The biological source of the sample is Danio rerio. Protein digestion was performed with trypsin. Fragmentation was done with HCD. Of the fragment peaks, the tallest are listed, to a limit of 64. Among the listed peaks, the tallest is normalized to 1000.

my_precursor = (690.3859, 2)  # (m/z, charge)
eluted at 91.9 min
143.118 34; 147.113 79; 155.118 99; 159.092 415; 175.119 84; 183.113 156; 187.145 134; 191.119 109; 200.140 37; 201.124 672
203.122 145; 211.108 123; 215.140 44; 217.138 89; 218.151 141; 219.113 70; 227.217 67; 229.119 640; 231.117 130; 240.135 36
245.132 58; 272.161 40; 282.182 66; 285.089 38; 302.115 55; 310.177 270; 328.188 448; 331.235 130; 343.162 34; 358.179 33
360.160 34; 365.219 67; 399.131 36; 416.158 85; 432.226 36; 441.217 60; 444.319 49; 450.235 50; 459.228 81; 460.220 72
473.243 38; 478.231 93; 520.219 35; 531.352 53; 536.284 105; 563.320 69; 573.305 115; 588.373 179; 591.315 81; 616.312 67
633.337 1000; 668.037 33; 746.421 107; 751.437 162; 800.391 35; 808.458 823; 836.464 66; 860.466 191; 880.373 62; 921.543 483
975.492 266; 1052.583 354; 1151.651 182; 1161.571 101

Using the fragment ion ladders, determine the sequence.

The precursor, m/z 690.3859 with charge state 2+, has neutral mass 1378.757 Da.

y series | from C-terminus | start H2O + H+ (19.018):
y1 147.113: +128.095 = K
y2 218.151: +71.038 = A
y3 331.235: +113.084 = L/I
y4 444.319: +113.084 = L/I
y5 531.352: +87.033 = S
y6 588.373: +57.021 = G
y7 751.437: +163.064 = Y
y8 808.458: +57.021 = G
y9 921.543: +113.085 = L/I
y10 1052.583: +131.040 = M
y11 1151.651: +99.068 = V
The last y ion falls 228.11 short of MH+, which corresponds to a gap that may be D + L/I, or E + V (this step gives no order)

b ions read from the N-terminal end; the starting point is a proton (1.007):
b2 229.119: +228.112 = a gap that may be D + L/I, or E + V, or M + P (this step gives no order)
b3 328.188: +99.069 = V
b4 459.228: +131.040 = M

Together the steps give (228.112 Da)VMLGYGSLLAK, with each open stretch written as its mass. Mass does not tell L from I, so L stands for either.

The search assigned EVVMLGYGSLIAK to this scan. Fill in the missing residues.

228.112: EV, 228.111 by calculation
Calculated mass 1378.753 Da; observed 1378.757 Da.

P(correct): 99%
Fragment ions: 147.113 [y1]; 200.140 [y2-H2O]; 201.124 [a2]; 203.122 [int. VM-CO]; 211.108 [b2-H2O]; 217.138 [int. ML-CO]; 218.151 [y2]; 229.119 [b2]; 231.117 [int. VM]; 245.132 [int. ML]; 310.177 [b3-H2O]; 328.188 [b3]; 331.235 [y3]; 441.217 [b4-H2O]; 444.319 [y4]; 459.228 [b4]; 531.352 [y5]; 588.373 [y6]; 751.437 [y7]; 808.458 [y8]; 921.543 [y9]; 1052.583 [y10]; 1151.651 [y11]
Another precursor seems to contribute: FAWDNLPPYTR (2+), giving 175.119 [y1]; 219.113 [b2]; 520.219 [b4]; 536.284 [y4]; 633.337 [y5]; 746.421 [y6]; 860.466 [y7]; 975.492 [y8]; 1161.571 [y9]